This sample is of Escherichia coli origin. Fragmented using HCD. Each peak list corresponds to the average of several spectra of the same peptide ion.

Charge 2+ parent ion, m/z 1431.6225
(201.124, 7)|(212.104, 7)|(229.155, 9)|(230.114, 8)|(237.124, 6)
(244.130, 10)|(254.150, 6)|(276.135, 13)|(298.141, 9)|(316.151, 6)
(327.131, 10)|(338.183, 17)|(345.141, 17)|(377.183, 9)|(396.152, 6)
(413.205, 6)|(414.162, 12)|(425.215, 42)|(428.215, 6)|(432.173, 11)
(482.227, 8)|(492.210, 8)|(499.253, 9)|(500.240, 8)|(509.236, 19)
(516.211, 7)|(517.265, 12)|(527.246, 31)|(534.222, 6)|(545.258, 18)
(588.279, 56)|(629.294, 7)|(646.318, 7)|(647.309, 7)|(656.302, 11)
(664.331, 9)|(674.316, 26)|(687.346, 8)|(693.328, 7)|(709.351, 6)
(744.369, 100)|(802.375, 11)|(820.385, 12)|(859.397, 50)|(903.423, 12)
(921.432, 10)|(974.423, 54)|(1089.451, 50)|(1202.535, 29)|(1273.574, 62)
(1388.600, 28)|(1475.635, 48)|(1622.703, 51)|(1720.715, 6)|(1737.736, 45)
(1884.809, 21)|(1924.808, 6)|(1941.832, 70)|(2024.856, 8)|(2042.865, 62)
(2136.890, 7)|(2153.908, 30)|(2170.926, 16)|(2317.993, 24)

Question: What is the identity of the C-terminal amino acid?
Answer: R = arginine.

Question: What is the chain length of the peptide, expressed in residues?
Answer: Peptide length = 26 residues.

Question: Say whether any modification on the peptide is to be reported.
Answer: No reportable modification.

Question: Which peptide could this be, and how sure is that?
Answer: AGTDSLFQTGFDFSDALDDDGVYSYR, 0.99

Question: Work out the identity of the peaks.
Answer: SL internal 201.124 | b3-H2O 212.104 | b3 230.114 | FQ internal 276.135 | DSL-H2O internal 298.141 | DSL internal 316.151 | b4-H2O 327.131 | y2 338.183 | b4 345.141 | FQT internal 377.183 | b5-H2O 414.162 | y3 425.215 | b5 432.173 | a6 517.265 | b6-H2O 527.246 | b6 545.258 | y4 588.279 | b7-H2O 674.316 | y5 687.346 | y6 744.369 | b8-H2O 802.375 | b8 820.385 | y7 859.397 | b9-H2O 903.423 | b9 921.432 | y8 974.423 | y9 1089.451 | y10 1202.535 | y11 1273.574 | y12 1388.600 | y13 1475.635 | y14 1622.703 | y15-NH3 1720.715 | y15 1737.736 | y16 1884.809 | y17-NH3 1924.808 | y17 1941.832 | y18-H2O 2024.856 | y18 2042.865 | y19-NH3 2153.908 | y19 2170.926 | y20 2317.993